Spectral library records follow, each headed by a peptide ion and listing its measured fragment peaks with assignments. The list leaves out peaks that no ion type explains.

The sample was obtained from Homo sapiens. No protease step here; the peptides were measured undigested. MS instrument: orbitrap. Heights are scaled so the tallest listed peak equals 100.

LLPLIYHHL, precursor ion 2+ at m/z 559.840
- moz:110.071, i:39, ion:immonium H
- moz:132.102, i:39, ion:y1
- moz:136.076, i:100, ion:immonium Y
- moz:199.181, i:34, ion:a2
- moz:227.176, i:10, ion:b2
- moz:269.161, i:28, ion:y2
- moz:324.228, i:28, ion:b3
- moz:406.220, i:9, ion:y3
- moz:414.213, i:11, ion:int(IYH)
- moz:437.313, i:5, ion:b4
- moz:438.188, i:6, ion:int(YHH)
- moz:446.754, i:5, ion:y7²⁺
- moz:527.298, i:6, ion:int(LIYH)
- moz:569.283, i:12, ion:y4
- moz:624.348, i:24, ion:int(PLIYH)
- moz:682.366, i:24, ion:y5
- moz:695.452, i:6, ion:b6-H2O
- moz:795.452, i:19, ion:y6
- moz:892.505, i:13, ion:y7
Confidence: high

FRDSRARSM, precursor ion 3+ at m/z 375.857
- moz:112.087, i:6, ion:immonium R-NH3
- moz:120.081, i:56, ion:immonium F
- moz:150.058, i:9, ion:y1
- moz:287.150, i:25, ion:b2-NH3
- moz:402.177, i:6, ion:b3-NH3
- moz:419.204, i:65, ion:b3
- moz:464.230, i:17, ion:y4
- moz:481.236, i:6, ion:y8-NH3²⁺
- moz:707.361, i:100, ion:y6
- moz:822.389, i:9, ion:y7
- moz:872.447, i:7, ion:b7-NH3
- moz:1125.558, i:28, ion:precursor
Confidence: high

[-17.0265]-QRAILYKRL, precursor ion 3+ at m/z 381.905
- moz:112.087, i:4, ion:immonium R-NH3
- moz:132.102, i:9, ion:y1
- moz:136.076, i:100, ion:immonium Y
- moz:268.141, i:7, ion:b2
- moz:311.183, i:6, ion:a3
- moz:339.177, i:11, ion:b3
- moz:416.298, i:9, ion:y3
- moz:424.267, i:18, ion:a4
- moz:434.249, i:6, ion:b4-H2O
- moz:452.261, i:18, ion:b4
- moz:579.361, i:21, ion:y4
Confidence: high

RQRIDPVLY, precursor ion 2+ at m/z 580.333
- moz:136.076, i:8, ion:immonium Y
- moz:169.133, i:4, ion:int(PV-CO)
- moz:182.081, i:4, ion:y1
- moz:197.128, i:4, ion:int(PV)
- moz:295.165, i:4, ion:y2
- moz:310.213, i:2, ion:int(PVL)
- moz:375.207, i:3, ion:b6-NH3²⁺
- moz:383.719, i:3, ion:b6²⁺
- moz:491.287, i:2, ion:y4
- moz:652.352, i:26, ion:b5-NH3
- moz:669.378, i:100, ion:b5
- moz:749.404, i:2, ion:b6-NH3
- moz:837.503, i:11, ion:a7
- moz:848.472, i:7, ion:b7-NH3
- moz:865.500, i:7, ion:b7
- moz:950.589, i:4, ion:a8
- moz:978.584, i:4, ion:b8
- moz:1159.659, i:24, ion:precursor
Confidence: high

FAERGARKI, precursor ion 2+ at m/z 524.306
- moz:120.081, i:15, ion:immonium F
- moz:191.118, i:6, ion:a2
- moz:219.113, i:3, ion:b2
- moz:260.197, i:1, ion:y2
- moz:450.246, i:2, ion:b8-NH3²⁺
- moz:515.301, i:1, ion:precursor-H2O²⁺
- moz:544.357, i:6, ion:y5
- moz:683.431, i:2, ion:y6-NH3
- moz:700.457, i:3, ion:y6
- moz:771.388, i:4, ion:b7-NH3
- moz:788.414, i:8, ion:b7
- moz:812.473, i:6, ion:y7-NH3
- moz:883.512, i:9, ion:y8-NH3
- moz:899.484, i:1, ion:b8-NH3
- moz:916.510, i:16, ion:b8
- moz:1047.605, i:100, ion:precursor
Confidence: high

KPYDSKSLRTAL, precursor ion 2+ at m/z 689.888
- moz:136.076, i:6, ion:immonium Y
- moz:208.145, i:2, ion:b2-H2O
- moz:209.129, i:3, ion:b2-NH3
- moz:216.134, i:2, ion:int(SK)
- moz:226.155, i:7, ion:b2
- moz:233.129, i:13, ion:int(PY-CO)
- moz:261.124, i:4, ion:int(PY)
- moz:371.208, i:9, ion:b3-H2O
- moz:376.150, i:8, ion:int(PYD)
- moz:389.219, i:3, ion:b3
- moz:460.288, i:2, ion:y4
- moz:463.183, i:2, ion:int(PYDS)
- moz:504.247, i:2, ion:b4
- moz:529.786, i:1, ion:b9-NH3²⁺
- moz:568.805, i:1, ion:y10-NH3²⁺
- moz:573.373, i:4, ion:y5
- moz:591.278, i:3, ion:b5
- moz:616.836, i:2, ion:y11-H2O²⁺
- moz:660.404, i:20, ion:y6
- moz:788.498, i:10, ion:y7
- moz:857.518, i:2, ion:y8-H2O
- moz:858.509, i:2, ion:y8-NH3
- moz:875.531, i:47, ion:y8
- moz:972.548, i:2, ion:y9-H2O
- moz:973.537, i:2, ion:y9-NH3
- moz:990.557, i:50, ion:y9
- moz:1135.604, i:2, ion:y10-H2O
- moz:1153.621, i:58, ion:y10
- moz:1232.670, i:2, ion:y11-H2O
- moz:1233.655, i:4, ion:y11-NH3
- moz:1247.673, i:8, ion:b11
- moz:1250.674, i:100, ion:y11
- moz:1378.769, i:24, ion:precursor
Confidence: high